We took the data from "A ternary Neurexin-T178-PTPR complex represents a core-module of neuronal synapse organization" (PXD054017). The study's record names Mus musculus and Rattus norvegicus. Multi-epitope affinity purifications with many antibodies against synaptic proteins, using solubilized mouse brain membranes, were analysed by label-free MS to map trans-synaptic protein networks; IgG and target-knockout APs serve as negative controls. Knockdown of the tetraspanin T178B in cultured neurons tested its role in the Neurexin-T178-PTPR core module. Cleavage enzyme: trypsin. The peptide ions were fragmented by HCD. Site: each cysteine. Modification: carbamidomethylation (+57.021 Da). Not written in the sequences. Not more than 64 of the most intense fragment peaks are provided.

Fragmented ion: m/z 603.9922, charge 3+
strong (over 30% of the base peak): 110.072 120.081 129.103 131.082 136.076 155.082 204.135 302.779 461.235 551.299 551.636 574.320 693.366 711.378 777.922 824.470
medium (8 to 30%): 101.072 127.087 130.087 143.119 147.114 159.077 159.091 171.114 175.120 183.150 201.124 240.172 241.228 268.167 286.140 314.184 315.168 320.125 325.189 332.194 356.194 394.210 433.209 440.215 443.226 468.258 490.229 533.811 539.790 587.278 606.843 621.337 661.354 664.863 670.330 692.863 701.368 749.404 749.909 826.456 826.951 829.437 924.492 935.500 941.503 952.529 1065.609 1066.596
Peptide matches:
1) SAPGLGDFLQLHIEQGK	99%
Mods: none | Elemental formula: C81H128N22O25 | Mass error: +7.0 ppm | Explained intensity: 80% | Residues whose order the peaks leave open: S1-A2, G6-D7
Interpreted peaks: 101.072 -> imm. Q, 110.072 -> imm. H, 120.081 -> imm. F, 127.087 -> int. PG-CO, 129.103 -> y1-H2O, 130.087 -> y1-NH3, 131.082 -> a2, 143.119 -> int. GL-CO, 147.114 -> y1, 155.082 -> int. PG, 159.077 -> b2, 171.114 -> int. GL, 204.135 -> y2, 268.167 -> int. PGL, 286.140 -> int. LGD, 314.184 -> y3-H2O, 315.168 -> y3-NH3, 320.125 -> int. GDF, 325.189 -> int. PGLG, 332.194 -> y3, 356.194 -> y6 2+, 433.209 -> int. LGDF, 440.215 -> int. PGLGD, 443.226 -> y4-H2O, 461.235 -> y4, 468.258 -> y8-NH3 2+, 551.299 -> y15 3+, 551.636 -> y15 3+ iso1, 574.320 -> y5, 606.843 -> y10 2+, 692.863 -> y12 2+, 693.366 -> y6-H2O, 711.378 -> y6, 749.404 -> y13 2+, 749.909 -> y13 2+ iso1, 777.922 -> y14 2+, 824.470 -> y7, 826.456 -> y15 2+, 826.951 -> y15 2+ iso1, 935.500 -> y8-NH3, 952.529 -> y8, 1065.609 -> y9